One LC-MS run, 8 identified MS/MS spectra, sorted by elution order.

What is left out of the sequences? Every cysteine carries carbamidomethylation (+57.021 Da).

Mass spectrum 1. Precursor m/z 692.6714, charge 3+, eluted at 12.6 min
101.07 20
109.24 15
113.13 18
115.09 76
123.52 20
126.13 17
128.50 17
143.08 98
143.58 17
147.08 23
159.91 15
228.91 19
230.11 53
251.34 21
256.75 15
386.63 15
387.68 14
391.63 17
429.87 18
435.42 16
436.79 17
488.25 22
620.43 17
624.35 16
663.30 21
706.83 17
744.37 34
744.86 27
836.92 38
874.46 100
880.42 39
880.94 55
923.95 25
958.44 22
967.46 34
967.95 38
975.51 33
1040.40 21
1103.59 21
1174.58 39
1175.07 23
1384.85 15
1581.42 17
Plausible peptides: {"AASSSGQGQQAQTPTGKQTDK": "probable, 90%"}
Calculated monoisotopic mass: 2074.9879 Da; Precursor neutral mass: 2074.992 Da
Matched peaks:
874.46 y8
975.51 y9
488.25 y9^2
744.37 y14^2
836.92 y16^2
880.42 y17^2
923.95 y18^2
967.46 y19^2
143.08 b2
230.11 b3
115.09 a2
101.07 Q immonium

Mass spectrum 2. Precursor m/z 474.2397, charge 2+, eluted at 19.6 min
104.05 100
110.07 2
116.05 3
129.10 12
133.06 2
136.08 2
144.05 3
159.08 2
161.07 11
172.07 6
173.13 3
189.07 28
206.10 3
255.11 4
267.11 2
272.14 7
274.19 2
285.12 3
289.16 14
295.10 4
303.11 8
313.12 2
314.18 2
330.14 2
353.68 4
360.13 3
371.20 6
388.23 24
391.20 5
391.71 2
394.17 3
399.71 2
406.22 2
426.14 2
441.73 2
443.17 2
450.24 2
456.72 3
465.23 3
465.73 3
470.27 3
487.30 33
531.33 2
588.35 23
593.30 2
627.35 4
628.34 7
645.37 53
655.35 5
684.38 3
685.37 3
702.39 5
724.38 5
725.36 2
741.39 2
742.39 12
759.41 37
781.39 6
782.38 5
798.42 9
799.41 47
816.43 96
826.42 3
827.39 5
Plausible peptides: {"MGNGTVVRN": "secure, 99%"}
Calculated monoisotopic mass: 946.4654 Da; Precursor neutral mass: 946.465 Da
Matched peaks:
133.06 y1
289.16 y2
388.23 y3
487.30 y4
588.35 y5
645.37 y6
759.41 y7
816.43 y8
189.07 b2
303.11 b3
360.13 b4
272.14 y2-NH3
371.20 y3-NH3
470.27 y4-NH3
627.35 y6-H2O
628.34 y6-NH3
314.18 y6-H2O^2
742.39 y7-NH3
798.42 y8-H2O
799.41 y8-NH3
399.71 y8-H2O^2
443.17 b5-H2O
161.07 a2
465.23 prec-H2O^2
465.73 prec-NH3^2
159.08 internal GT
172.07 internal GN
104.05 M immonium

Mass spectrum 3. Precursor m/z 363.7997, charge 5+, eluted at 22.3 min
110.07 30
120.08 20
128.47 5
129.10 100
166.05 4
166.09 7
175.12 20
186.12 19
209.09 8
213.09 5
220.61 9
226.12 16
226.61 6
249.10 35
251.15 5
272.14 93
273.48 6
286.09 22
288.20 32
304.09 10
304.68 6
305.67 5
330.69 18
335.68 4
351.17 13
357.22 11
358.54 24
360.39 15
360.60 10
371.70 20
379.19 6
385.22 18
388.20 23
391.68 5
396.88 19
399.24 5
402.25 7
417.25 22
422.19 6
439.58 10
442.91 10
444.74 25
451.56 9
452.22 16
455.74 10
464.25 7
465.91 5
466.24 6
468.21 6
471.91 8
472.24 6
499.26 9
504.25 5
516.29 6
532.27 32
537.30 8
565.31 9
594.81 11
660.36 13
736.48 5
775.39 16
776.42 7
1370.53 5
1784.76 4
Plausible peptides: {"RDLNKDGKLDKDEIR": "secure, 99%"}
Calculated monoisotopic mass: 1813.9646 Da; Precursor neutral mass: 1813.962 Da
Matched peaks:
175.12 y1
288.20 y2
417.25 y3
532.27 y4
660.36 y5
330.69 y5^2
775.39 y6
388.20 y6^2
444.74 y7^2
537.30 y9^2
358.54 y9^3
594.81 y10^2
396.88 y10^3
439.58 y11^3
272.14 b2
385.22 b3
499.26 b4
371.70 b6^2
464.25 b8^2
399.24 y3-H2O
379.19 y6-H2O^2
305.67 b5-NH3^2
455.74 b8-NH3^2
357.22 a3
360.39 prec-NH3^5
186.12 internal GK
472.24 internal LDKD
360.60 prec-NH3^5 13C

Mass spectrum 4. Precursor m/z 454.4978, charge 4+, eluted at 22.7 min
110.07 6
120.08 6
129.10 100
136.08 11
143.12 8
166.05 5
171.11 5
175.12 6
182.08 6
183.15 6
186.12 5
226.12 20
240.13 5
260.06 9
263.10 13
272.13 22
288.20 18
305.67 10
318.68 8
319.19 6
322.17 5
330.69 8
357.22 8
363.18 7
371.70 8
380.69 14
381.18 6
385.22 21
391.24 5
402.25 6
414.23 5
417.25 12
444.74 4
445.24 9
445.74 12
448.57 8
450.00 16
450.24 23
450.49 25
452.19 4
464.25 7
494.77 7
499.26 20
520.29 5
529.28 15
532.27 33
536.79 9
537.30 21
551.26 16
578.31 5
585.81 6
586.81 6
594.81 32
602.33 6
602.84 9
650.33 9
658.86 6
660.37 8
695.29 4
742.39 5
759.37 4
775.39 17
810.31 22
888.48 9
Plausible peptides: {"RDLNKDGKLDKDEIR": "secure, 99%"}
Calculated monoisotopic mass: 1813.9646 Da; Precursor neutral mass: 1813.962 Da
Matched peaks:
175.12 y1
288.20 y2
417.25 y3
532.27 y4
660.37 y5
330.69 y5^2
775.39 y6
888.48 y7
444.74 y7^2
537.30 y9^2
594.81 y10^2
658.86 y11^2
272.13 b2
385.22 b3
499.26 b4
742.39 b6
371.70 b6^2
464.25 b8^2
578.31 b10^2
322.17 y5-NH3^2
585.81 y10-H2O^2
305.67 b5-NH3^2
363.18 b6-NH3^2
357.22 a3
450.00 prec-H2O^4
450.24 prec-NH3^4
186.12 internal GK
414.23 internal DGKL
450.49 prec-NH3^4 13C

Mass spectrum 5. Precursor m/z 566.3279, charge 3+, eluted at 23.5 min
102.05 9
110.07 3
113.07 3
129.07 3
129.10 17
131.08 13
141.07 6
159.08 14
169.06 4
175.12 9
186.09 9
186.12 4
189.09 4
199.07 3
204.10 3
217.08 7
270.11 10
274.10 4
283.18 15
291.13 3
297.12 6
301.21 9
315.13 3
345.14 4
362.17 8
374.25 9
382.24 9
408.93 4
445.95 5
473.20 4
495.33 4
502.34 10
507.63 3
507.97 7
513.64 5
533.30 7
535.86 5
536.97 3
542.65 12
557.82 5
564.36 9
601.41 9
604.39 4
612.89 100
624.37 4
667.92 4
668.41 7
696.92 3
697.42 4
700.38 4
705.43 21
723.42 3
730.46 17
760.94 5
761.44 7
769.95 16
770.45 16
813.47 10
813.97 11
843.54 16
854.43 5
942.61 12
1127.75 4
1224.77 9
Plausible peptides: {"ASEGQPGKVIEVKAKR": "secure, 99%"}
Calculated monoisotopic mass: 1695.9632 Da; Precursor neutral mass: 1695.962 Da
Matched peaks:
175.12 y1
374.25 y3
502.34 y4
601.41 y5
301.21 y5^2
730.46 y6
843.54 y7
942.61 y8
535.86 y9^2
564.36 y10^2
1224.77 y11
612.89 y11^2
705.43 y13^2
769.95 y14^2
513.64 y14^3
813.47 y15^2
542.65 y15^3
159.08 b2
345.14 b4
473.20 b5
854.43 b9
668.41 y12-NH3^2
696.92 y13-NH3^2
760.94 y14-H2O^2
761.44 y14-NH3^2
141.07 b2-H2O
270.11 b3-H2O
131.08 a2
186.09 internal GQ
186.12 internal GK
189.09 internal SE-CO
199.07 internal SE-H2O
217.08 internal SE
274.10 internal SEG
283.18 internal PGK
297.12 internal EGQ-H2O
315.13 internal EGQ
382.24 internal PGKV
495.33 internal PGKVI
624.37 internal PGKVIE
102.05 E immonium
697.42 y13-NH3^2 13C
770.45 y14^2 13C
813.97 y15^2 13C

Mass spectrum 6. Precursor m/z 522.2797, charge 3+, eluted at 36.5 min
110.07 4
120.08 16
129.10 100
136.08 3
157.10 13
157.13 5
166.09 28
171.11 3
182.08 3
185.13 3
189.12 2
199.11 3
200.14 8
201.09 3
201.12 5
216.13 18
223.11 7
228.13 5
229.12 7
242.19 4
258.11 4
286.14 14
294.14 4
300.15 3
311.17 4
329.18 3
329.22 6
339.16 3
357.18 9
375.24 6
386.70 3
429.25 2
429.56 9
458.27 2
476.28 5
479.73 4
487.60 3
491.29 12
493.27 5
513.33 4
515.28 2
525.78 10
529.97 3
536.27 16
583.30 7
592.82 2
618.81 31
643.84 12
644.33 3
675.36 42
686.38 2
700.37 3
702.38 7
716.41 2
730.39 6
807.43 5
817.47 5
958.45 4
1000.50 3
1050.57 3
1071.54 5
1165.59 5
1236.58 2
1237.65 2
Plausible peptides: {"SKIADGSVKREDIF": "secure, 99%"}
Calculated monoisotopic mass: 1563.8257 Da; Precursor neutral mass: 1563.817 Da
Matched peaks:
166.09 y1
807.43 y6
525.78 y9^2
1165.59 y10
583.30 y10^2
618.81 y11^2
675.36 y12^2
493.27 y13^3
216.13 b2
329.22 b3
515.28 b5
643.84 b12^2
730.39 y13-H2O^2
199.11 b2-NH3
300.15 internal IAD
357.18 internal IADG
120.08 F immonium

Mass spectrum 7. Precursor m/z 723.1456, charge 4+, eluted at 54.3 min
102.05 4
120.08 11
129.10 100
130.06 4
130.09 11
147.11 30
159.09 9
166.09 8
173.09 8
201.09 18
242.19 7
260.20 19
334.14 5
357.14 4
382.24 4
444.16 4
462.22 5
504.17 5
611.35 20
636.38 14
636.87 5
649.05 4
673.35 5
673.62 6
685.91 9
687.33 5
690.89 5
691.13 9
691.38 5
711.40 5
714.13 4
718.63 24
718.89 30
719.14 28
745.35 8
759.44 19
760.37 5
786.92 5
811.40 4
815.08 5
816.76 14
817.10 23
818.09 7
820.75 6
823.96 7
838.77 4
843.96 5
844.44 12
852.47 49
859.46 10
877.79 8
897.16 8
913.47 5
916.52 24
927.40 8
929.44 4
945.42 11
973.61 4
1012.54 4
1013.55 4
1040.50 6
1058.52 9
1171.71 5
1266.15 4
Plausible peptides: {"EALKDDSWLKGEFVTTVQQRGAAVIK": "probable, 90%"}
Calculated monoisotopic mass: 2888.5396 Da; Precursor neutral mass: 2888.553 Da
Matched peaks:
147.11 y1
260.20 y2
636.38 y12^2
685.91 y13^2
759.44 y14^2
823.96 y15^2
852.47 y16^2
916.52 y17^2
611.35 y17^3
649.05 y18^3
816.76 y22^3
859.46 y23^3
897.16 y24^3
201.09 b2
945.42 b8
1058.52 b9
760.37 b13^2
820.75 b22^3
1266.15 b23^2
844.44 b23^3
129.10 y1-H2O
130.09 y1-NH3
242.19 y2-H2O
843.96 y16-NH3^2
927.40 b8-H2O
1040.50 b9-H2O
102.05 a1
173.09 a2
718.63 prec-H2O^4
718.89 prec-NH3^4
334.14 internal GEF
504.17 internal DDSW
120.08 F immonium
159.09 W immonium
719.14 prec-NH3^4 13C

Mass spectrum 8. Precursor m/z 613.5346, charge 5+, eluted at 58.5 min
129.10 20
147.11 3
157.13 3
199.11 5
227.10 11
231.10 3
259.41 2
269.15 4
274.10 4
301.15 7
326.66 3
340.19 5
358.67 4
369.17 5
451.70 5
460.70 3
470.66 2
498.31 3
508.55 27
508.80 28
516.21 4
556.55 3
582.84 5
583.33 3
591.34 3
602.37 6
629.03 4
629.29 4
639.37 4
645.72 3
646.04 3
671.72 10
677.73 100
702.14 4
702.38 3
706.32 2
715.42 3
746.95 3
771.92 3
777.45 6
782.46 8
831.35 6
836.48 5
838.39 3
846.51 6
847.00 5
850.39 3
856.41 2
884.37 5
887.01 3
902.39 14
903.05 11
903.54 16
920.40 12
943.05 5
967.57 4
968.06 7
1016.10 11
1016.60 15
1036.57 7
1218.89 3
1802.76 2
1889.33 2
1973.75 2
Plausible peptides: {"EEKM(ox)ISDAIPELKASIKKGEDFVKTLK": "probable, 90%"}
Calculated monoisotopic mass: 3062.6573 Da; Precursor neutral mass: 3062.637 Da
Matched peaks:
147.11 y1
1036.57 y9
582.84 y10^2
746.95 y13^2
782.46 y14^2
846.51 y15^2
903.05 y16^2
602.37 y16^3
967.57 y17^2
1016.10 y18^2
677.73 y18^3
715.42 y19^3
777.45 y21^3
920.40 b8
460.70 b8^2
129.10 y1-H2O
369.17 b3-H2O
516.21 b4-H2O
629.29 b5-H2O
358.67 b6-H2O^2
831.35 b7-H2O
856.41 b8-CH4SO
902.39 b8-H2O
451.70 b8-H2O^2
231.10 a2
199.11 internal PE-CO
227.10 internal PE
274.10 internal SDA
340.19 internal IPE
1016.60 y18^2 13C

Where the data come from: Source organism: Homo sapiens. These are HCD spectra.